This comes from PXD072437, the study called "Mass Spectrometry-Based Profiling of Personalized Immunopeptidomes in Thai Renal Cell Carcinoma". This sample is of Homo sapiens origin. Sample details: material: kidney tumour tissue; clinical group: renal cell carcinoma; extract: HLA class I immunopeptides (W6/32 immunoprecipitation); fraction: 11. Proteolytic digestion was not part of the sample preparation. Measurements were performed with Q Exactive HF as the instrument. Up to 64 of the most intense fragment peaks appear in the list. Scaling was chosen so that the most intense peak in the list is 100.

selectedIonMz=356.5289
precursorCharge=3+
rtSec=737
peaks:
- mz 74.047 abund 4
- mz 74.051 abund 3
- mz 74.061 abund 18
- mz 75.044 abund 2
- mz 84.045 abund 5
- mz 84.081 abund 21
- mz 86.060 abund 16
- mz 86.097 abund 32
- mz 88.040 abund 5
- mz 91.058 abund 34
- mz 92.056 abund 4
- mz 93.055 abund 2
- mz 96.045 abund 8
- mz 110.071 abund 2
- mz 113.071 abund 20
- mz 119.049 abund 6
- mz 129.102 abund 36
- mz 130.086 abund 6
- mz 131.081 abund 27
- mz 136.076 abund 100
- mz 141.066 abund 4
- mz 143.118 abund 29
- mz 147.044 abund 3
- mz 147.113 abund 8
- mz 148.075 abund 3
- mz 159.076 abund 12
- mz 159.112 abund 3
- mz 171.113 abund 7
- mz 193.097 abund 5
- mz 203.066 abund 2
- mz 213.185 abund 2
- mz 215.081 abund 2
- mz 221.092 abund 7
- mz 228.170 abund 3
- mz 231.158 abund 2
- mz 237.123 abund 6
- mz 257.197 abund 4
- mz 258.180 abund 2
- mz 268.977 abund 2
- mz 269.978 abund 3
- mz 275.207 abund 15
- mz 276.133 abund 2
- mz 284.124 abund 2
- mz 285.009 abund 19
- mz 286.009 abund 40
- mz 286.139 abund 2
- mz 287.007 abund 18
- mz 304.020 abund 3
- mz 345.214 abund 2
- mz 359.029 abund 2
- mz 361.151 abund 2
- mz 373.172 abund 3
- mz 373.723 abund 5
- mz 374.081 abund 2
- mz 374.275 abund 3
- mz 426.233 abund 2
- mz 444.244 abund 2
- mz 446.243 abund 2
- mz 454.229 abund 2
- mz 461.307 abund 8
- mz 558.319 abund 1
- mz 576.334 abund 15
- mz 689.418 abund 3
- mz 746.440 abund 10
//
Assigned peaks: y1++ = 74.06; Imm-K-NH3 = 84.08; Imm-L/I = 86.10; Imm-D = 88.04; y1-H2O = 129.10; y1-NH3 = 130.09; a2 = 131.08; Imm-Y = 136.08; b2-H2O = 141.07; internal-GL-CO = 143.12; y1 = 147.11; b2 = 159.08; internal-GL = 171.11; internal-YG-CO = 193.10; internal-DS = 203.07; internal-YG = 221.09; internal-VK = 228.17; y4++ = 231.16; y2-H2O = 257.20; y2-NH3 = 258.18; y2 = 275.21; internal-GLD = 286.14; y6++ = 345.21; b4-H2O = 361.15; internal-GLDS = 373.17; y7++ = 373.72; y3 = 374.28; y4 = 461.31; y5-H2O = 558.32; y5 = 576.33; y6 = 689.42; y7 = 746.44
Leading candidate: GTYGLDSVKK - 99%
Mods: none; Calculated mass: 1066.5659 Da; Explained intensity: 64%; Cleavages seen: 8 of 9; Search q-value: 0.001; From protein: Germ cell-less protein-like 1 (GMCL1, Q96IK5); Residues: 221-230; Measured neutral mass: 1066.565 Da